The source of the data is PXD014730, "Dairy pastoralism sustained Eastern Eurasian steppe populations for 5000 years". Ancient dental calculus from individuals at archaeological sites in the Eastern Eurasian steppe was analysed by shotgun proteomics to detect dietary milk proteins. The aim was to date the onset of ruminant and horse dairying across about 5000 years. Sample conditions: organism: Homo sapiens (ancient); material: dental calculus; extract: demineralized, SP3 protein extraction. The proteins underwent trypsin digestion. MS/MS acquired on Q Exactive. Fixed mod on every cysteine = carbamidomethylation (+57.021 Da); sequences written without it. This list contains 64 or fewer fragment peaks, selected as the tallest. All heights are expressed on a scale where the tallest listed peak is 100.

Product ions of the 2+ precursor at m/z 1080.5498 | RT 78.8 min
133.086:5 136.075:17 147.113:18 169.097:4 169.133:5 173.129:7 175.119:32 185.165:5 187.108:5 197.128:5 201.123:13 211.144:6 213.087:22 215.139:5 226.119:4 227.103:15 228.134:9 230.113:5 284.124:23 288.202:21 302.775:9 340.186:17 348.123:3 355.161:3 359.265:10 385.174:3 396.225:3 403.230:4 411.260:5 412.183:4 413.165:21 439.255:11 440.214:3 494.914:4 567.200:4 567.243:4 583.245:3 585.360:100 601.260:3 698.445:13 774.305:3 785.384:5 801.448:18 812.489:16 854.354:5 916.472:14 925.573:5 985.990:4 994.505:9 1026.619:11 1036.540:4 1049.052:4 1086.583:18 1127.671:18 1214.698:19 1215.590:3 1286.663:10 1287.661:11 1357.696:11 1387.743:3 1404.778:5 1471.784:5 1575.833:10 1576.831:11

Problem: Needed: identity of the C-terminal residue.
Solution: Lysine, written K.

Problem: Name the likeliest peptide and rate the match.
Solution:
* ATPDAEGNW[Trp->Kynurenin]STTLNIPELVK | 0.90

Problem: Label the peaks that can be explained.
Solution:
147.113  y1 +K
359.265  y3 +LV
585.360  y5 +PE
698.445  y6 +I
812.489  y7 +N
925.573  y8 +L
1026.619  y9 +T
1127.671  y10 +T
1214.698  y11 +S
1404.778  y12 +W[Trp->Kynurenin]
1575.833  y14 +GN
994.505  y18++
385.174  b4
1387.743  y12-NH3
985.990  y18-NH3++
567.243  b6-H2O
284.124  internal PDA
340.186  internal IPE
413.165  internal PDAE
439.255  internal PELV
1576.831  y14 M+1

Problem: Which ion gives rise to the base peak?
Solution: m/z 585.360, ion y5, the last 5 residues (PELVK), charge 1+.

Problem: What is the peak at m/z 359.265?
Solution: The signal at m/z 359.265 is annotated y3: the last 3 residues (LVK), charge 1+.

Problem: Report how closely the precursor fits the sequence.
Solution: Theory gives m/z 1080.5446; the error is then +4.8 ppm.

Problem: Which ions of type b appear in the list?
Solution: b4.